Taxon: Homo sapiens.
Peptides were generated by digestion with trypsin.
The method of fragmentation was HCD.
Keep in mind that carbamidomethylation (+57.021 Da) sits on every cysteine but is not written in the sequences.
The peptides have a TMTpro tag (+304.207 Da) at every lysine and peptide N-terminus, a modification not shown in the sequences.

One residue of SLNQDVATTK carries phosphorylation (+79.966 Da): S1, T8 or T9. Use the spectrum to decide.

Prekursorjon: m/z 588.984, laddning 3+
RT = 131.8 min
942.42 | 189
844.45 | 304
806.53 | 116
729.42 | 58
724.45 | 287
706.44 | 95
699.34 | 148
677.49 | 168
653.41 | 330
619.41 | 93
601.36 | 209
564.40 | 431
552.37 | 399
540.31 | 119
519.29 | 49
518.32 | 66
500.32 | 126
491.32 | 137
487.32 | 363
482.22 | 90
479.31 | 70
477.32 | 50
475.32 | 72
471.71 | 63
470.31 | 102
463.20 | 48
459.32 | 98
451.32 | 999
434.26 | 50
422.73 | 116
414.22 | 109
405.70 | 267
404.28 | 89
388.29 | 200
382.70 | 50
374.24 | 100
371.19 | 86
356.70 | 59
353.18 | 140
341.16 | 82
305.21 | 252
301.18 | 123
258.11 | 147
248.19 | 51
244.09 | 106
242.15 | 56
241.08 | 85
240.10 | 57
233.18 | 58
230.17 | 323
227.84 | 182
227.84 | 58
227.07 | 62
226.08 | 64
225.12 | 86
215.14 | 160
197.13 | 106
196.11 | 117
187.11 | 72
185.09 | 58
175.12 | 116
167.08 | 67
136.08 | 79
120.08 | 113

S1 is the site: S(ph)LNQDVATTK. Evidence: y3 at 653.41, y4 at 724.45 and b5 at 942.42. Fits S1. Does not fit T8. Fits S1, not T9: y2 at 552.37, y3 at 653.41 and y4 at 724.45.

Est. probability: 0.99
Fragment matches:
- 305.21: tag ion
- 451.32: y1
- 487.32: b2-H3PO4
- 552.37: y2
- 601.36: b3-H3PO4
- 653.41: y3
- 699.34: b3
- 706.44: y4-H2O
- 724.45: y4
- 729.42: b4-H3PO4
- 844.45: b5-H3PO4
- 942.42: b5